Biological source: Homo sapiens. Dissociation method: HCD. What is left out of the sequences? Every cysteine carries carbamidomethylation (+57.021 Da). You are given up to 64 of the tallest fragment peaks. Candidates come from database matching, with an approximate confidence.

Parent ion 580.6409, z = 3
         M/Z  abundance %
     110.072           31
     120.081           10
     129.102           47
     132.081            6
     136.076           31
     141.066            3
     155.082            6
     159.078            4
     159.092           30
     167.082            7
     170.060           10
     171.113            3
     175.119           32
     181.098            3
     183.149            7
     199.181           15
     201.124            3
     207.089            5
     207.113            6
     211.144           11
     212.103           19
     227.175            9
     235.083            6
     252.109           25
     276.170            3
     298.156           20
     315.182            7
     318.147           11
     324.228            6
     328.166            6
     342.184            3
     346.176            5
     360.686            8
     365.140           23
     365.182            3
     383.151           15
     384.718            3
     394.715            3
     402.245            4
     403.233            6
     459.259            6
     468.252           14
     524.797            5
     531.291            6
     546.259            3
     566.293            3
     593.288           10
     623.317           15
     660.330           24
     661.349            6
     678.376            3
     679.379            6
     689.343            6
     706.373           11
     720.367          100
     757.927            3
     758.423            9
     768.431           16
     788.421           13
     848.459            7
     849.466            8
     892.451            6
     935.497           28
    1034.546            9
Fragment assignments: [(720.367, "y6"), (175.119, "y1"), (136.076, "imm(Y)"), (110.072, "imm(H)"), (159.092, "imm(W)"), (252.109, "b2"), (660.330, "b11-H2O^2+"), (365.140, "b3-H2O"), (199.181, "internal LI-CO"), (623.317, "y5"), (383.151, "b3"), (706.373, "b6"), (318.147, "internal PGY"), (211.144, "internal PL"), (593.288, "b5"), (227.175, "internal LI"), (1034.546, "y8"), (360.686, "y6^2+"), (848.459, "y7"), (183.149, "internal PL-CO"), (315.182, "internal WK"), (689.343, "b6-NH3"), (155.082, "internal PG"), (235.083, "b2-NH3"), (403.233, "y3"), (324.228, "internal PLI"), (892.451, "b7"), (679.379, "y11^2+"), (678.376, "a6"), (566.293, "y4"), (342.184, "internal MPL"), (546.259, "internal PGYLD")]
Candidates, best first:
* HNMPLIWKPGYLDR | confident
Modified residues: none
Molecular formula: C81H122N22O19S
Share of listed intensity explained: 63%
Bond coverage: 10 of 13
Protein match: Small ribosomal subunit protein mS27 (MRPS27, Q92552)
Location: 245-258
Species: Homo sapiens
Observed mass: 1738.901 Da
Order not fixed by the main ion series: H1-N2, P4-L5, L12-D13